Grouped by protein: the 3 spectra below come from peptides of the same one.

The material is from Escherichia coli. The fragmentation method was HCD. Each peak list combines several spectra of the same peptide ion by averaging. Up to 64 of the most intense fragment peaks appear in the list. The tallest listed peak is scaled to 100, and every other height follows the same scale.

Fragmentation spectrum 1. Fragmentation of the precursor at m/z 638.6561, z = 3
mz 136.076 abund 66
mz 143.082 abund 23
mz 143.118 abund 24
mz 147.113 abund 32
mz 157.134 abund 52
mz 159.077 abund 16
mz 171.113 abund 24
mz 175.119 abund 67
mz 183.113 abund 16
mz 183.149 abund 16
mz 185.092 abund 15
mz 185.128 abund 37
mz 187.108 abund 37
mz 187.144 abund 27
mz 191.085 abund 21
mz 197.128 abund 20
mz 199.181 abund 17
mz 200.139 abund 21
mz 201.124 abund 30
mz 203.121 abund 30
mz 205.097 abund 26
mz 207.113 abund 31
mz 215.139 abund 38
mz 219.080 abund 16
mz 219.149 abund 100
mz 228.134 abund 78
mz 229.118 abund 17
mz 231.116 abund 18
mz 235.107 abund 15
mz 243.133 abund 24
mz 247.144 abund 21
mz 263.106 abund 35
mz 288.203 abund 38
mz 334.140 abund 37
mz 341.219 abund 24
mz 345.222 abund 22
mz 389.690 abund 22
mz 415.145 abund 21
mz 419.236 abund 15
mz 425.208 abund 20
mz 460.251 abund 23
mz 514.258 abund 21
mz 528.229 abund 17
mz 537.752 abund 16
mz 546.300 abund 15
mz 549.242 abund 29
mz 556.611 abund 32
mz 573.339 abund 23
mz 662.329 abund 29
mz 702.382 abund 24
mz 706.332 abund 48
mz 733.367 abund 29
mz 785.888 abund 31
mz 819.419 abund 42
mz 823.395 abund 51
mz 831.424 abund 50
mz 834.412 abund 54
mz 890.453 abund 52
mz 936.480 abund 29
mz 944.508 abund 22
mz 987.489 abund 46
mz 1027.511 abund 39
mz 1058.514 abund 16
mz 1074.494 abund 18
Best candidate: FVPSDDLLHAIC(cam)TAAQR - 99%
Fragment ions: 175.12 -> y1, 219.15 -> a2, 247.14 -> b2, 415.15 -> int PSDD, 514.26 -> y9 2+, 528.23 -> int PSDDL, 546.30 -> y5, 556.61 -> y15 3+, 706.33 -> y6, 733.37 -> y13-H2O 2+, 785.89 -> y14 2+, 819.42 -> y7, 834.41 -> y15 2+, 890.45 -> y8, 1027.51 -> y9

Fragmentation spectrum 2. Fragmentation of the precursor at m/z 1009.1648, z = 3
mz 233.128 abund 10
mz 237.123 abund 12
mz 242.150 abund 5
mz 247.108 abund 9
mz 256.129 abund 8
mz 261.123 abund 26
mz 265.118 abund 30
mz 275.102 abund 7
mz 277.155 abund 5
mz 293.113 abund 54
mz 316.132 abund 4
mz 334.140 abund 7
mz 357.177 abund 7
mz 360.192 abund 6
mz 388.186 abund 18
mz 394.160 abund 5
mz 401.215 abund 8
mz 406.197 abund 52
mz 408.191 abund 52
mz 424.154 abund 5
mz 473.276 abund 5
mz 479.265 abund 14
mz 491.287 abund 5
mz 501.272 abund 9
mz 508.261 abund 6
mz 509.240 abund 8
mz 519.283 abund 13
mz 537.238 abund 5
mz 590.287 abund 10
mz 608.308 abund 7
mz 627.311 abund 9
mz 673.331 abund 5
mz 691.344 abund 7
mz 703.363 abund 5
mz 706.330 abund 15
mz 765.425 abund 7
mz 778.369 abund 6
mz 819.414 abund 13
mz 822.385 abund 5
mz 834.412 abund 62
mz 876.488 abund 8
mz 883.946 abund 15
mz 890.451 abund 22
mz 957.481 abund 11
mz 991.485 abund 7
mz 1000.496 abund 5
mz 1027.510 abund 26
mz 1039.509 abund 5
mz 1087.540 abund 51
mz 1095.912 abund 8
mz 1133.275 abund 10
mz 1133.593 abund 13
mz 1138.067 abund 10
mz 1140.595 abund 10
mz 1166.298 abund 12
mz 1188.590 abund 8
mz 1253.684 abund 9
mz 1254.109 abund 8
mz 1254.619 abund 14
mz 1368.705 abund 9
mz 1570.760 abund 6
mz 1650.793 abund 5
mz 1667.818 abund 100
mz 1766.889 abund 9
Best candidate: EYLIMTTPYFVPSDDLLHAIC(cam)TAAQR - 99%
Fragment ions: 233.13 -> int PY-CO, 261.12 -> int PY, 265.12 -> a2, 275.10 -> b2-H2O, 277.16 -> int YL, 293.11 -> b2, 316.13 -> int MTT-H2O, 334.14 -> int MTT, 388.19 -> b3-H2O, 406.20 -> b3, 408.19 -> int PYF, 479.27 -> int DLLH, 491.29 -> a4, 501.27 -> b4-H2O, 509.24 -> int TPYF, 519.28 -> b4, 691.34 -> int PYFVPS, 706.33 -> y6, 819.41 -> y7, 834.41 -> y15 2+, 883.95 -> y16 2+, 890.45 -> y8, 957.48 -> y17 2+, 1027.51 -> y9, 1087.54 -> y19 2+, 1138.07 -> y20 2+, 1140.60 -> y10, 1188.59 -> y21 2+, 1253.68 -> y11, 1254.11 -> y22 2+, 1254.62 -> y22 2+ isotope, 1368.71 -> y12, 1570.76 -> y14, 1650.79 -> y15-NH3, 1667.82 -> y15, 1766.89 -> y16

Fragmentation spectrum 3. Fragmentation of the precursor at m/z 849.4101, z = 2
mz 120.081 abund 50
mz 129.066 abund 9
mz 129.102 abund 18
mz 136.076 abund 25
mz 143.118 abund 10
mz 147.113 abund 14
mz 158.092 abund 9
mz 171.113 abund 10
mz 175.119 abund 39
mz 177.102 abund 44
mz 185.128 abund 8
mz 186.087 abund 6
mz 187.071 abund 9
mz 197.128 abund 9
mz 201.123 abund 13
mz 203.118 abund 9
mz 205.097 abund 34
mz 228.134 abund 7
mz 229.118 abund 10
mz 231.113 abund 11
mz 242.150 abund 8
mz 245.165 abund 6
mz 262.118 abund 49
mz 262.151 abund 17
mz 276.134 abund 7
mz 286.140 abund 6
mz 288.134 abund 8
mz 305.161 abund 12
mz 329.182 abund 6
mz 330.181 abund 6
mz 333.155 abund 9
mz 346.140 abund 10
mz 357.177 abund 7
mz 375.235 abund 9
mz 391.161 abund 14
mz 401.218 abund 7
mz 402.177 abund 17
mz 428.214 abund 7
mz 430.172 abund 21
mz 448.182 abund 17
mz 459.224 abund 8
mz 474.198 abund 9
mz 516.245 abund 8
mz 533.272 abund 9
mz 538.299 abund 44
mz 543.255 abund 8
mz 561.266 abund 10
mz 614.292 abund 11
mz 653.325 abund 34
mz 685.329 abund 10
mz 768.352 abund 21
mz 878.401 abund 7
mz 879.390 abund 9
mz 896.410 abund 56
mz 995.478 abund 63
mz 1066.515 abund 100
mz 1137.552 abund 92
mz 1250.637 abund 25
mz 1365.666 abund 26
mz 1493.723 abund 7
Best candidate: GFGADLAAVQDDYISR - 99%
Fragment ions: 120.08 -> Imm-F, 129.07 -> int GA, 136.08 -> Imm-Y, 143.12 -> int AV-CO, 158.09 -> y1-NH3, 171.11 -> int AV, 175.12 -> y1, 177.10 -> a2, 185.13 -> int LA, 187.07 -> int AD, 201.12 -> int IS, 205.10 -> b2, 228.13 -> int VQ, 229.12 -> int DL, 242.15 -> int AAV, 262.12 -> b3, 262.15 -> y2, 276.13 -> int FGA, 305.16 -> a4, 333.16 -> b4, 357.18 -> int GADL, 375.24 -> y3, 391.16 -> int FGAD, 430.17 -> b5-H2O, 448.18 -> b5, 533.27 -> a6, 538.30 -> y4, 543.26 -> b6-H2O, 561.27 -> b6, 614.29 -> b7-H2O, 653.33 -> y5, 685.33 -> b8-H2O, 768.35 -> y6, 878.40 -> y7-H2O, 879.39 -> y7-NH3, 896.41 -> y7, 995.48 -> y8, 1066.52 -> y9, 1137.55 -> y10, 1250.64 -> y11, 1365.67 -> y12, 1493.72 -> y14

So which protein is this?
Cardiolipin synthase A (clsA, P0A6H8).

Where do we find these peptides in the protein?
EYLIMTTPYFVPSDDLLHAICTAAQR (335-360), FVPSDDLLHAICTAAQR (344-360), GFGADLAAVQDDYISR (441-456).

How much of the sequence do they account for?
They cover 9% of the protein, 42 of its 486 residues.